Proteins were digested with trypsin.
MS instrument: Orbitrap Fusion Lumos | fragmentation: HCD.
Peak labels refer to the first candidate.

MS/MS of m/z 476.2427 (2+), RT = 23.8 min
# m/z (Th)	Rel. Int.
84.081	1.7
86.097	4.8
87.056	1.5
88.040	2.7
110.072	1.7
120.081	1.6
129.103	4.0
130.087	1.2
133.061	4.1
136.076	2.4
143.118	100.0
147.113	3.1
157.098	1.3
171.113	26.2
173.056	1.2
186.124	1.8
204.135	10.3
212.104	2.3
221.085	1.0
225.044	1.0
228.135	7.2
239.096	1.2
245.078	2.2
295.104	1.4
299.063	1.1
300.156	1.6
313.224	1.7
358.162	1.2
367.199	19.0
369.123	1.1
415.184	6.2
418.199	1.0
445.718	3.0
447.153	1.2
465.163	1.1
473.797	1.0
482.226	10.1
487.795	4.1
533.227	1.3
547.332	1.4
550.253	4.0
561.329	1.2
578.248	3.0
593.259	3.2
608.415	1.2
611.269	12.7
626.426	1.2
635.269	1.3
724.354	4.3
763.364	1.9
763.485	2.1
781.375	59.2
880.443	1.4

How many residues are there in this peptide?
9 residues.

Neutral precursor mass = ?
950.471 Da, i.e. (m/z − 1.00728) × 2.

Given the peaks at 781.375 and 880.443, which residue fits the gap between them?
That is a gap of 99.068, so it matches valine (V) (residue mass 99.068).

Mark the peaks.
y1 = 147.11, y2 = 204.14, y3 = 367.20, y4 = 482.23, y5 = 611.27, y6 = 724.35, y7 = 781.38, y8 = 880.44, b2 = 171.11, b3 = 228.14, y1-H2O = 129.10, y1-NH3 = 130.09, y2-H2O = 186.12, y5-H2O = 593.26, y7-H2O = 763.36, a2 = 143.12, int. VG = 157.10, int. ED = 245.08, int. GLE = 300.16, int. LED = 358.16, int. GLED = 415.18, int. EDYG = 465.16, immonium K-NH3 = 84.08, immonium L/I = 86.10, immonium D = 88.04, immonium Y = 136.08

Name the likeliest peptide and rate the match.
AVGLEDYGK 99%